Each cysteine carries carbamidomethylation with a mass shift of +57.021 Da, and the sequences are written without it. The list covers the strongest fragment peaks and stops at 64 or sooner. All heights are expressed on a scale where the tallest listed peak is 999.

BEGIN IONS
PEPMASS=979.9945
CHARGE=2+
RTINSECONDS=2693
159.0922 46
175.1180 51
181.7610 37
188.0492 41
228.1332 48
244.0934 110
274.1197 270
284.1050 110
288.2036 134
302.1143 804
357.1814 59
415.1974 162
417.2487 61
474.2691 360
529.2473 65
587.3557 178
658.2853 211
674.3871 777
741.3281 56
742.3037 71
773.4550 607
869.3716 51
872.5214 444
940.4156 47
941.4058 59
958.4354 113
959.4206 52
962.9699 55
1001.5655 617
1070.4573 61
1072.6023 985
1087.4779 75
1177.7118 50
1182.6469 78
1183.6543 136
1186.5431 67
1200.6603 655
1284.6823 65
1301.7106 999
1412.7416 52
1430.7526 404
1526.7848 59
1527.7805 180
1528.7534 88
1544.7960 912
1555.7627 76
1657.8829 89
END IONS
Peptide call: DWINETQAEVVSLGELR (99%)
Modified residues: none
Chemical formula: C85H135N23O30
Precursor mass error: -0.0 ppm
Matched intensity: 93%
Backbone bonds with an ion: 15 of 16
Organism: Ferrimicrobium acidiphilum
Observed mass: 1957.974 Da
Order not fixed by the main ion series: D1-W2
Peak identities:
| m/z | ion |
|---|---|
| 159.0922 | immonium W |
| 175.1180 | y1 |
| 228.1332 | internal IN |
| 244.0934 | internal NE |
| 274.1197 | a2 |
| 284.1050 | b2-H2O |
| 288.2036 | y2 |
| 302.1143 | b2 |
| 415.1974 | b3 |
| 417.2487 | y3 |
| 474.2691 | y4 |
| 529.2473 | b4 |
| 587.3557 | y5 |
| 658.2853 | b5 |
| 674.3871 | y6 |
| 741.3281 | b6-H2O |
| 742.3037 | b6-NH3 |
| 773.4550 | y7 |
| 872.5214 | y8 |
| 940.4156 | b8-H2O |
| 941.4058 | b8-NH3 |
| 958.4354 | b8 |
| 1001.5655 | y9 |
| 1072.6023 | y10 |
| 1087.4779 | b9 |
| 1182.6469 | y11-H2O |
| 1186.5431 | b10 |
| 1200.6603 | y11 |
| 1284.6823 | y12-NH3 |
| 1301.7106 | y12 |
| 1412.7416 | y13-H2O |
| 1430.7526 | y13 |
| 1526.7848 | y14-H2O |
| 1527.7805 | y14-NH3 |
| 1544.7960 | y14 |
| 1657.8829 | y15 |

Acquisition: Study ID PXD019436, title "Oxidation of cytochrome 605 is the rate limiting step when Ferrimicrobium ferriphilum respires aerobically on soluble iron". The sample originates from Ferrimicrobium acidiphilum DSM 19497. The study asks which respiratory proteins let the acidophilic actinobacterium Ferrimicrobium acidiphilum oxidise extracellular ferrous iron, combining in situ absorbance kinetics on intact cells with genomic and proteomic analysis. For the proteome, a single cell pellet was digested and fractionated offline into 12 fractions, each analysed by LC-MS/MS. Experimental condition: strain: DSM 19497; material: cells. The peptides come from proteins digested with trypsin. The instrument in this experiment was Orbitrap Fusion; ions were fragmented by HCD.